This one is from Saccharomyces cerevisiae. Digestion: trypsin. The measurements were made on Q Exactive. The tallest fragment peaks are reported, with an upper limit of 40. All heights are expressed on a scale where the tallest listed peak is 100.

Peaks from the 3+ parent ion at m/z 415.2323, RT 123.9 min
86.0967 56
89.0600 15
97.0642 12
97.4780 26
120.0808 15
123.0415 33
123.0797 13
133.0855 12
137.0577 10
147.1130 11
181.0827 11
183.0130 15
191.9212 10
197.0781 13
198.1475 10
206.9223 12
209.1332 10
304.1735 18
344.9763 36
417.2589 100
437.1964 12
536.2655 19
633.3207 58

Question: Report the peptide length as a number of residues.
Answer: The peptide has 10 residues.

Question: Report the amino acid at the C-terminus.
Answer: Residue: arginine (R).

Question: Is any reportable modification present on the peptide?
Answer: Modified: yes (methylthio (MMTS) blocking on C8).

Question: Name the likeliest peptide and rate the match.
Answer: FRIPPPVC(mmts)LR
Match probability: 0.99

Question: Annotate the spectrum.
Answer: b3 at 417.2589, y5 at 633.3207, imm L/I at 86.0967, y4 at 536.2655, b2 at 304.1735, imm F at 120.0808, y3 at 437.1964, b3++ at 209.1332

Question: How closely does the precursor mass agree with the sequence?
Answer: The calculated m/z is 415.2316, so the error is +1.7 ppm.

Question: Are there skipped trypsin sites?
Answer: The missed-cleavage count is 1, with no cut after R2.

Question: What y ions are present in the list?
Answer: y3, y4 and y5.

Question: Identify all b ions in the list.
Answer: b2 and b3.